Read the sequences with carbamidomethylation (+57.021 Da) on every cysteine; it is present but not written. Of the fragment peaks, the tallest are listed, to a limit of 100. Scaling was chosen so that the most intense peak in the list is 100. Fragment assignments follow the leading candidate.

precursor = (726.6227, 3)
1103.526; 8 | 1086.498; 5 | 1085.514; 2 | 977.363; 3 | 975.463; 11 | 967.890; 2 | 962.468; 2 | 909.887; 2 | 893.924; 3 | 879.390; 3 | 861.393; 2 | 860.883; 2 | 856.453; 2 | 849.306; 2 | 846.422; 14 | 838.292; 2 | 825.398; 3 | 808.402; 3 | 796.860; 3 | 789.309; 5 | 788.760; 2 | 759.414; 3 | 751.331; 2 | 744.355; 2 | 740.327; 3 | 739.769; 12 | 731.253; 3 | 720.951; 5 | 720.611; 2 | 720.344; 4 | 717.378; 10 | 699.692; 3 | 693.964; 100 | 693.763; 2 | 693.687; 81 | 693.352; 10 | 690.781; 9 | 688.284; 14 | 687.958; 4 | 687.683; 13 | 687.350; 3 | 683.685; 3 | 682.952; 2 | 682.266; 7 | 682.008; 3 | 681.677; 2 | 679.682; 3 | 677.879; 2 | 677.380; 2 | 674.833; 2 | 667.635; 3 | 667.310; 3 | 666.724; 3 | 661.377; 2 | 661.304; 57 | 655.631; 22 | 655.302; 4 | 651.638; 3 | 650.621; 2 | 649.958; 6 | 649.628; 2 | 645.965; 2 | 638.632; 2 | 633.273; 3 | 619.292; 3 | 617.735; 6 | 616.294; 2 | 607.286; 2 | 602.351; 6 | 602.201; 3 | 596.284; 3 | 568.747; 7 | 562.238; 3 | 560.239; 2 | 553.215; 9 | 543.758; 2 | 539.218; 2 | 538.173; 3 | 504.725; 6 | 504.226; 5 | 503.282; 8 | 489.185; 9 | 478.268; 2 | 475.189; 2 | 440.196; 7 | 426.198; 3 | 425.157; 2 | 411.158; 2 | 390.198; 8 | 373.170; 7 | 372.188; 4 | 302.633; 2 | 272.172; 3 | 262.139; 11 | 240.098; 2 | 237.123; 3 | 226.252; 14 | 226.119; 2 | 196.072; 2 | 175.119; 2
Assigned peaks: y2 +DK 262.139; y3 +Q 390.198; y4 +I 503.282; y5 +V 602.351; y6 +D 717.378; y7 +E 846.422; y8 +E 975.463; y9 +Q 1103.526; y10(2+) +Q 616.294; y13(2+) +RDF 825.398; y14(2+) +H 893.924; y14(3+) 596.284; b8(2+) 538.173; b9(2+) +Q 602.201; b10(2+) +E 666.724; b12(2+) +ED 788.760; b13(2+) +V 838.292; y3-H2O 372.188; y3-NH3 373.170; y9-H2O 1085.514; y9-NH3 1086.498; y10-H2O(2+) 607.286; b7-H3PO4 849.306; b7-H3PO4(2+) 425.157; b8-H3PO4 977.363; b8-H3PO4(2+) 489.185; b9-H3PO4(2+) 553.215; b10-H3PO4(2+) 617.735; b12-H3PO4(2+) 739.769; b13-H3PO4(2+) 789.309; prec-H3PO4(3+) 693.964; prec-NH3(3+) 720.951
What it could be:
1. S(ph)GS(ph)HRDFQQEEDVIQDK	99%
Modifications: phosphorylation on S1 and phosphorylation on S3; Elemental formula: C83H130N26O39P2; Monoisotopic mass: 2176.8464 Da; Precursor error: -0.0 ppm; Share of listed intensity explained: 41%; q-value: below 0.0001; Residues whose order the peaks leave open: S1-S3, R5-F7, D16-K17

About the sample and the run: The sample under study is from Arabidopsis thaliana. Recorded for this sample: strain: Col-0; genotype: wild type; material: root; treatment: abscisic acid (ABA); dose: 50 µM; time: 0 min; extract: phosphopeptide enrichment (HAMMOC). Protease for the digest: trypsin. Fragmentation: HCD; instrument: Q Exactive.